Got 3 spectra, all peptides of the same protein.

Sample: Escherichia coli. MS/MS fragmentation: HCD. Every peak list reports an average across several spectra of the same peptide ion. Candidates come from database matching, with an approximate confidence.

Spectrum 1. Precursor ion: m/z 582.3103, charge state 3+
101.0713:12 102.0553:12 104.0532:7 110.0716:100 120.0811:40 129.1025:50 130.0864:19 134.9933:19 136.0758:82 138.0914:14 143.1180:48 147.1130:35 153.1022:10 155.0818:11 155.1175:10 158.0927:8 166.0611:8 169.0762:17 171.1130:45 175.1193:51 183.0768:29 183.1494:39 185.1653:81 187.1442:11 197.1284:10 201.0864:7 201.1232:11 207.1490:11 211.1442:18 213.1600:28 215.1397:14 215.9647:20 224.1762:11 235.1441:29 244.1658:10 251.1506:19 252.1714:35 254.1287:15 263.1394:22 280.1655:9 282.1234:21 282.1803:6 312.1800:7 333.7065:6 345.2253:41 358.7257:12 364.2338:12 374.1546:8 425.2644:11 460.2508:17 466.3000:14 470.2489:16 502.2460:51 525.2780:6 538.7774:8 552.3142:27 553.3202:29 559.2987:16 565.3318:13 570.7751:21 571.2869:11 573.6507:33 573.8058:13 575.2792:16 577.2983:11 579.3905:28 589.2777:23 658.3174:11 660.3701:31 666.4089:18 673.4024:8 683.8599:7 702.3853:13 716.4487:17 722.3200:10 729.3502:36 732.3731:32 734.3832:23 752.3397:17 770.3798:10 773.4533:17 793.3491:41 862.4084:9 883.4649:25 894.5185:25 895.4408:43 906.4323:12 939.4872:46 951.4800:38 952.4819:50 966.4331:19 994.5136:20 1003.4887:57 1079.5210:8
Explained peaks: 175.1193 (y(1)); 312.1800 (y(2)); 425.2644 (y(3)); 553.3202 (y(4)); 666.4089 (y(5)); 333.7065 (y(5)(2+)); 894.5185 (y(7)); 589.2777 (b(5)); 752.3397 (b(6)); 966.4331 (b(8)); 1079.5210 (b(9)); 158.0927 (y(1)-NH3); 525.2780 (b(5)-CH4SO); 101.0713 (imm Q); 104.0532 (imm M); 110.0716 (imm H); 136.0758 (imm Y)
Proposed sequence: RLGM[Oxidation]DYVDILQIHR [very high]

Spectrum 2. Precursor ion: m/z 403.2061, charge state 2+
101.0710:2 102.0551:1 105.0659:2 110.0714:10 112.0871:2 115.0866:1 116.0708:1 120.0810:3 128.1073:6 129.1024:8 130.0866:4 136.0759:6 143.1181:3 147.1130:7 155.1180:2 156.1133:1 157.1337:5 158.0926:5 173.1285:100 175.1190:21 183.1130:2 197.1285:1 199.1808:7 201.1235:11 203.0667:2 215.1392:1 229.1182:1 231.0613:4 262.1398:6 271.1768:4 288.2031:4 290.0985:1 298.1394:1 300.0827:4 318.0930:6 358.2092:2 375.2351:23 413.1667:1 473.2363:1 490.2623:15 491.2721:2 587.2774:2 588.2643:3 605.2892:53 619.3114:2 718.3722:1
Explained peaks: 175.1190 (y(1)); 288.2031 (y(2)); 375.2351 (y(3)); 490.2623 (y(4)); 605.2892 (y(5)); 718.3722 (y(6)); 201.1235 (b(2)); 158.0926 (y(1)-NH3); 271.1768 (y(2)-NH3); 358.2092 (y(3)-NH3); 473.2363 (y(4)-NH3); 587.2774 (y(5)-H2O); 588.2643 (y(5)-NH3); 183.1130 (b(2)-H2O); 298.1394 (b(3)-H2O); 413.1667 (b(4)-H2O); 173.1285 (a(2)); 203.0667 (internal-DS); 229.1182 (internal-ID); 231.0613 (internal-DD); 300.0827 (internal-DDS-H2O); 318.0930 (internal-DDS); 112.0871 (imm R-NH3); 491.2721 (y(4) M+1)
Proposed sequence: SIDDSLR [very high]

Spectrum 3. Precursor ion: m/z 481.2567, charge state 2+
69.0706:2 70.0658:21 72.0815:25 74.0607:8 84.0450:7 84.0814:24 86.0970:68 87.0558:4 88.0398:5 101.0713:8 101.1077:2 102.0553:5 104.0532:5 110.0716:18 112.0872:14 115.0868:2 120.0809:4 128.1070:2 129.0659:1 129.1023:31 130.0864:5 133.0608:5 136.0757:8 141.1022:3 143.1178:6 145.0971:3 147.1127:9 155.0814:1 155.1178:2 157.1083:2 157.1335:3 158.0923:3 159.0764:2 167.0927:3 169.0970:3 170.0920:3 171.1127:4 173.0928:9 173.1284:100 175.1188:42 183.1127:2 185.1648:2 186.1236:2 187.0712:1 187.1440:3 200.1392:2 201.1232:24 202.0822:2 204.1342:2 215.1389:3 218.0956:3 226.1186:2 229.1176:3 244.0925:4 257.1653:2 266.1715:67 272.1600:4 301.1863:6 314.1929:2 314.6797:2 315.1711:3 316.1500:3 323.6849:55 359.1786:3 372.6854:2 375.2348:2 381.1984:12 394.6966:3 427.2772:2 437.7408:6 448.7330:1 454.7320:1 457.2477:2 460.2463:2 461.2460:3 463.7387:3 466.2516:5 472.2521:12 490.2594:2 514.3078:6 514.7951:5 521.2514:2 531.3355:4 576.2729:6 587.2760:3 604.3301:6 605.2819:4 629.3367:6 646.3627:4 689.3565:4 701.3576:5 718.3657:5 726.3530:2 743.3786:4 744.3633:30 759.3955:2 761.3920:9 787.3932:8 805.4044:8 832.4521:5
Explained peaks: 175.1188 (y(1)); 531.3355 (y(4)); 266.1715 (y(4)(2+)); 646.3627 (y(5)); 323.6849 (y(5)(2+)); 761.3920 (y(6)); 381.1984 (y(6)(2+)); 437.7408 (y(7)(2+)); 201.1232 (b(2)); 316.1500 (b(3)); 787.3932 (b(7)); 157.1083 (y(1)-H2O); 158.0923 (y(1)-NH3); 314.1929 (y(2)-NH3); 427.2772 (y(3)-NH3); 514.3078 (y(4)-NH3); 257.1653 (y(4)-H2O(2+)); 629.3367 (y(5)-NH3); 314.6797 (y(5)-H2O(2+)); 315.1711 (y(5)-NH3(2+)); 743.3786 (y(6)-H2O); 744.3633 (y(6)-NH3); 372.6854 (y(6)-NH3(2+)); 183.1127 (b(2)-H2O); 173.1284 (a(2)); 759.3955 (a(7)); 472.2521 (parent-H2O(2+)); 229.1176 (internal-ID); 86.0970 (imm L/I); 88.0398 (imm D); 112.0872 (imm R-NH3)
Proposed sequence: SIDDSLRR [very high]

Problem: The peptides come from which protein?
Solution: 1-deoxyxylulose-5-phosphate synthase YajO (yajO, P77735).

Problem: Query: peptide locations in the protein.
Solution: SIDDSLR (108-114), SIDDSLRR (108-115), RLGMDYVDILQIHR (115-128).

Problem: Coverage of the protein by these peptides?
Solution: Covered: 21 of 324 residues = 6%.